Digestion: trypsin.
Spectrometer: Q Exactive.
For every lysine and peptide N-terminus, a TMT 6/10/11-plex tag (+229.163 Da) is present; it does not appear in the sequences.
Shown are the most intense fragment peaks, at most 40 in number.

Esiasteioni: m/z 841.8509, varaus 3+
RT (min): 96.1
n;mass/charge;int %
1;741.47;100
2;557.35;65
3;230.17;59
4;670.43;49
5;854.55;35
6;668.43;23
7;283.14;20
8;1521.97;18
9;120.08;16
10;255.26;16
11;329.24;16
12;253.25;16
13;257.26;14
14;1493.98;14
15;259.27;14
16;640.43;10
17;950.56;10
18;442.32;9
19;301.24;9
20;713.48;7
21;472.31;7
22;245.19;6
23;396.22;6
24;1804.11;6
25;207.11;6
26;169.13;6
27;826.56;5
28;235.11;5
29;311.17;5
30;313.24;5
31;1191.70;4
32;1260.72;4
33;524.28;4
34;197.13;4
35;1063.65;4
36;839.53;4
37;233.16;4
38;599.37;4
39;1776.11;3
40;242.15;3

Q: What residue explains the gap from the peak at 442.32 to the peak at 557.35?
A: They sit 115.03 apart, and that matches aspartate (D) (residue mass 115.03).

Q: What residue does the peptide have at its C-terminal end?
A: Leucine or isoleucine, i.e. L/I.

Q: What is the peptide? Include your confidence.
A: {"VLDLAIPVNKPGQLQSFLL": 0.99}

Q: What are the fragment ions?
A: imm F (120.08); internal PV-CO (169.13); internal PV (197.13); internal SF-CO (207.11); tag ion (230.17); internal SF (235.11); internal QL (242.15); y2 (245.19); internal PGQ (283.14); a1 (301.24); internal PVN (311.17); b1 (329.24); internal PGQL (396.22); b2 (442.32); internal NK (472.31); internal PGQLQ (524.28); b3 (557.35); internal PVNK (668.43); b4 (670.43); a5 (713.48); b5 (741.47); a6 (826.56); b6 (854.55); a10 (1493.98); b10 (1521.97); a13 (1776.11); b13 (1804.11)